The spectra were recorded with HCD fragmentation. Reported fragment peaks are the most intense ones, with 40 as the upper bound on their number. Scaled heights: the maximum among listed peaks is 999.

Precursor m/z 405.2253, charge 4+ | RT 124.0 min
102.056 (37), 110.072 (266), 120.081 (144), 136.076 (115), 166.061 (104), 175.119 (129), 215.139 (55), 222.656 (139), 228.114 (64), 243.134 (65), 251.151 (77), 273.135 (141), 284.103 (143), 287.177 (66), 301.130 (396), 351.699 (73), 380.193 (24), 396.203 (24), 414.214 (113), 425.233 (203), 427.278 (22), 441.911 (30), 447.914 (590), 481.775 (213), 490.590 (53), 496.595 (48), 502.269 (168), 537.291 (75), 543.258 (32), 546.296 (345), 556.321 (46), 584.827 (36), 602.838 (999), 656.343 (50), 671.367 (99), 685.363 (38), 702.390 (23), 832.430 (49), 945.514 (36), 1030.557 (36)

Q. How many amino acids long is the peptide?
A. 12 residues in total.

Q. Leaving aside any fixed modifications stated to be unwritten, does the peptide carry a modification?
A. Yes. Modification(s): deamidation on Q5.

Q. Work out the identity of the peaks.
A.
m/z 175.119: y1
m/z 222.656: y3²⁺
m/z 287.177: y4²⁺
m/z 702.390: y5
m/z 351.699: y5²⁺
m/z 425.233: y6²⁺
m/z 481.775: y7²⁺
m/z 546.296: y8²⁺
m/z 602.838: y9²⁺
m/z 671.367: y10²⁺
m/z 447.914: y10³⁺
m/z 502.269: y11³⁺
m/z 414.214: b3
m/z 656.343: b5
m/z 427.278: y3-NH3
m/z 556.321: y4-NH3
m/z 685.363: y5-NH3
m/z 832.430: y6-NH3
m/z 945.514: y7-NH3
m/z 537.291: y8-H2O²⁺
m/z 396.203: b3-H2O
m/z 215.139: internal LQ(+0.98)-CO
m/z 243.134: internal LQ(+0.98)
m/z 251.151: internal HL
m/z 273.135: internal YH-CO
m/z 301.130: internal YH
m/z 380.193: internal HLQ(+0.98)
m/z 543.258: internal YHLQ(+0.98)
m/z 102.056: immonium E
m/z 110.072: immonium H
m/z 120.081: immonium F
m/z 136.076: immonium Y

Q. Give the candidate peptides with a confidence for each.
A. IYHLQ(+0.98)LFEELRR
Confidence: 0.99

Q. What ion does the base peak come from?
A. Ion: y9²⁺. m/z: 602.838. Corresponds to the last 9 residues (LQLFEELRR), charge 2+.

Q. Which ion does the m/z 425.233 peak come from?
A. That peak, m/z 425.233, is y6²⁺: the last 6 residues (FEELRR), charge 2+.